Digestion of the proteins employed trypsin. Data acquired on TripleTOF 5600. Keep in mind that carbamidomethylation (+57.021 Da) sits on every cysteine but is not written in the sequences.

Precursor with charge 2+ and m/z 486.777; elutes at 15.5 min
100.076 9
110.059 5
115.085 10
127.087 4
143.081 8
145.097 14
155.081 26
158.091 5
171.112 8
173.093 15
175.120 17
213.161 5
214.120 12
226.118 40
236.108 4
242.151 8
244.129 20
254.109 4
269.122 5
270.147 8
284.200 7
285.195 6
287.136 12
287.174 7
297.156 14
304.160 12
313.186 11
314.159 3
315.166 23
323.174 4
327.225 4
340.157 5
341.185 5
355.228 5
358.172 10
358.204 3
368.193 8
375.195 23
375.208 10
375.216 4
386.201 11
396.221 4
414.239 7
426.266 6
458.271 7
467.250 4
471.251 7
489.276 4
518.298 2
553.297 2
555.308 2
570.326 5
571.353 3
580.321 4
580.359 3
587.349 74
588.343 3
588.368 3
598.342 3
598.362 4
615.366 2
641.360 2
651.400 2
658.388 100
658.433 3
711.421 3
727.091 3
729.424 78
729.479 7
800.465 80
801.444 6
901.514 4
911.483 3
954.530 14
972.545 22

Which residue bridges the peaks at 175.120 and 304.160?
That is a gap of 129.040, so it matches glutamate (E) (residue mass 129.043).

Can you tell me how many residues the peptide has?
Residues: 10.

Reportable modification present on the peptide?
No.

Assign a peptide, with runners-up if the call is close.
ATAAAVLAER 99%

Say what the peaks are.
658.388,y6
800.465,y8
729.424,y7
587.349,y5
226.118,b3-H2O
155.081,b2-H2O
315.166,b4
375.195,y3
972.545,prec
244.129,b3
175.120,y1
173.093,b2
297.156,b4-H2O
145.097,a2
214.120,AAA internal
304.160,y2
287.136,y2-NH3
313.186,AAAV internal
386.201,b5
115.085,AA-CO internal
358.172,y3-NH3
143.081,AA internal
171.112,AV internal
242.151,AAV internal
368.193,b5-H2O
471.251,y4-NH3
213.161,VL internal
158.091,y1-NH3
570.326,y5-NH3
598.362,b7
901.514,y9
711.421,y7-H2O
641.360,y6-NH3

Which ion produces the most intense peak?
m/z 658.388 corresponds to y6, i.e. the last 6 residues (AVLAER), charge 1+.

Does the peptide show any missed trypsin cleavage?
None.